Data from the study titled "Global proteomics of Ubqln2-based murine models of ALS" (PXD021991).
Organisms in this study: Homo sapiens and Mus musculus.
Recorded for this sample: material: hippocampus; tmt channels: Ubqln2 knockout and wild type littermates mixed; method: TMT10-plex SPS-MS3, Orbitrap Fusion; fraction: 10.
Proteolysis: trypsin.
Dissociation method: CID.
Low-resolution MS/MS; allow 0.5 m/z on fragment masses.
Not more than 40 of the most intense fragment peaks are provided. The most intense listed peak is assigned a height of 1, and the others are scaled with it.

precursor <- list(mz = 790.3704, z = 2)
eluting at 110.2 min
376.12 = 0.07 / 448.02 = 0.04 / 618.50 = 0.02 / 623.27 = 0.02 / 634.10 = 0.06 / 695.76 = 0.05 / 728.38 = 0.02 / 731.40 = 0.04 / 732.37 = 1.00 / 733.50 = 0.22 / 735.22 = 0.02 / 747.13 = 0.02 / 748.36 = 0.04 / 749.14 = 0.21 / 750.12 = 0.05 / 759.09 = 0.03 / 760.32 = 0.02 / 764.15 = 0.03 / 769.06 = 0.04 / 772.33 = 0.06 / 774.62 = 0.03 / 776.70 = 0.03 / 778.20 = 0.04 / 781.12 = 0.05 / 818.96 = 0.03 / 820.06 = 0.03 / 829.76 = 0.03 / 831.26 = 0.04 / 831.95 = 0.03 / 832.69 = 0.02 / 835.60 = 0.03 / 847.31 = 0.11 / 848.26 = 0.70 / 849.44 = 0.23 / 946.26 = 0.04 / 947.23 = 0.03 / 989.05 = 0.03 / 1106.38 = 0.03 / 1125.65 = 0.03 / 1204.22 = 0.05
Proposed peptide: (+42.01)-M(+15.99)EEWDVPQMK(+229.16) (confident, 99%)
PTMs: acetylation on the N-terminus, oxidation on M1 and a TMT 6/10/11-plex tag on K10
Calculated monoisotopic mass: 1578.7261 Da
Error: +0.1 ppm
Precursor neutral mass: 1578.726 Da
Identified fragments: 376.12: y1; 448.02: b3; 634.10: b4; 695.76: y9++; 732.37: y4; 733.50: y4 M+1; 749.14: b5; 750.12: b5 M+1; 848.26: b6; 849.44: b6 M+1; 1204.22: b9